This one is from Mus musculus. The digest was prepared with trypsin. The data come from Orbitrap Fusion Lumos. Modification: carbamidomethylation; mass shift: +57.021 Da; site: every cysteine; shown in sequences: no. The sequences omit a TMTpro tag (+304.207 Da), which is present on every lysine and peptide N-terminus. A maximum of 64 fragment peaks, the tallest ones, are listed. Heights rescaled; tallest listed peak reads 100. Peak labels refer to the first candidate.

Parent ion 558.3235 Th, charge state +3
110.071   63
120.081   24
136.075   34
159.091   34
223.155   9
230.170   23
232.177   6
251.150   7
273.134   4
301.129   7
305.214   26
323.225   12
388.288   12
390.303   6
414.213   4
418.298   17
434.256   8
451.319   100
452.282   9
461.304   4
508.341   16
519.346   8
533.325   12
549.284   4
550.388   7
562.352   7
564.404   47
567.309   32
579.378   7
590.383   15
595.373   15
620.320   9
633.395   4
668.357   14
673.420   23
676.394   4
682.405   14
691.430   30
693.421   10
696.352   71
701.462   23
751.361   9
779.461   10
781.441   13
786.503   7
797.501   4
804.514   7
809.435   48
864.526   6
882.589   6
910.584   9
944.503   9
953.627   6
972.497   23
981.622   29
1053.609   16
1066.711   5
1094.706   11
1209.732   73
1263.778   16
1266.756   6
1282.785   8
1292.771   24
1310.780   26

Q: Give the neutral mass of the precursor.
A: Using (m/z − 1.00728) × 3, the mass is 1671.949 Da.

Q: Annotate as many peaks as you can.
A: [(451.319, "y1+ +K"), (564.404, "y2+ +L"), (701.462, "y3+ +H"), (864.526, "y4+ +Y"), (452.282, "b1+ +F"), (567.309, "b2+ +D"), (696.352, "b3+ +E"), (809.435, "b4+ +L"), (972.497, "b5+ +Y"), (668.357, "a3+"), (781.441, "a4+"), (944.503, "a5+"), (223.155, "internal HL-CO"), (251.150, "internal HL"), (273.134, "internal YH-CO"), (301.129, "internal YH"), (414.213, "internal LYH"), (110.071, "imm H"), (120.081, "imm F"), (136.075, "imm Y"), (305.214, "intact tag")]

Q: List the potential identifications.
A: FDELYHLK
Probability correct: 0.99
Runners-up: none

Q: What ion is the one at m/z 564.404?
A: The peak at m/z 564.404 is the ion y2+, which here means the last 2 residues (LK), charge 1+.

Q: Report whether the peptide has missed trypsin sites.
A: Zero missed sites.

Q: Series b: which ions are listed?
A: b1, b2, b3, b4 and b5.